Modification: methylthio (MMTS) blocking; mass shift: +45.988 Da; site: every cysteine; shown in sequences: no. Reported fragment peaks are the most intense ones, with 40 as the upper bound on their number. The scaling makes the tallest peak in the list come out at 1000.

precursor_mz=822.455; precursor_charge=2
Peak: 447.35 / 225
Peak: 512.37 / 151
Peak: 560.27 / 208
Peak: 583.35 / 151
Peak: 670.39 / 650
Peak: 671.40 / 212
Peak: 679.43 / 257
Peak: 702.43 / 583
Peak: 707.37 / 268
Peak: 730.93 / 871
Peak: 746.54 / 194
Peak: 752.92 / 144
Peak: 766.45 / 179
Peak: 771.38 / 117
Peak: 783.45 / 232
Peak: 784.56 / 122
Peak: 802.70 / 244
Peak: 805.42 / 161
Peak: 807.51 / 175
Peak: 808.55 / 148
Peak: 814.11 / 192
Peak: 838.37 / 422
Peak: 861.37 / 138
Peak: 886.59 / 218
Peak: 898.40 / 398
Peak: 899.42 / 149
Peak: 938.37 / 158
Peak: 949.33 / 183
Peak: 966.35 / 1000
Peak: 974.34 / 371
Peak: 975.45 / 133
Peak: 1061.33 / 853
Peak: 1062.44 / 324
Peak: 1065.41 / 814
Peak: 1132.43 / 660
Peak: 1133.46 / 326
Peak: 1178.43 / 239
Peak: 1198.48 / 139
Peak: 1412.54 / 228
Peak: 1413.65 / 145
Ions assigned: 670.39 y6 | 783.45 y7 | 898.40 y8 | 1061.33 y9 | 1132.43 y10 | 512.37 b5 | 583.35 b6 | 861.37 b8 | 974.34 b9 | 1412.54 b13 | 671.40 y6 iso1 | 784.56 y7 iso1 | 899.42 y8 iso1 | 975.45 b9 iso1 | 1062.44 y9 iso1 | 1133.46 y10 iso1 | 1413.65 b13 iso1
Proposed sequence: LDVAIAYDLPELVGR
Probability correct: 0.90
Alternatives: -
Modifications: none; Formula: C75H122N18O23; Matched intensity: 42%; Bond coverage: 6 of 14; Source protein: Dynamin-type G domain-containing protein (BEMITA_LOCUS6268, A0A9P0F0W2); Position in protein: 792-806; Measured neutral mass: 1642.895 Da

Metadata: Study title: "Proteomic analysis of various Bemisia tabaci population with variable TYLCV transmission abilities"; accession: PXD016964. The sample analysed here came from Bemisia tabaci. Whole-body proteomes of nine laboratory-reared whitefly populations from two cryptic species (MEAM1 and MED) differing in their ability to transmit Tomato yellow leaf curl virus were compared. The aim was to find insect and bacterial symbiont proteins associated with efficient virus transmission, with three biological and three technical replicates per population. Sample conditions: material: whole adult insects; medium: cotton seedlings. The enzyme used for digestion was trypsin. Instrument of acquisition: LTQ Orbitrap Velos. Fragment m/z values are accurate only to about 0.5.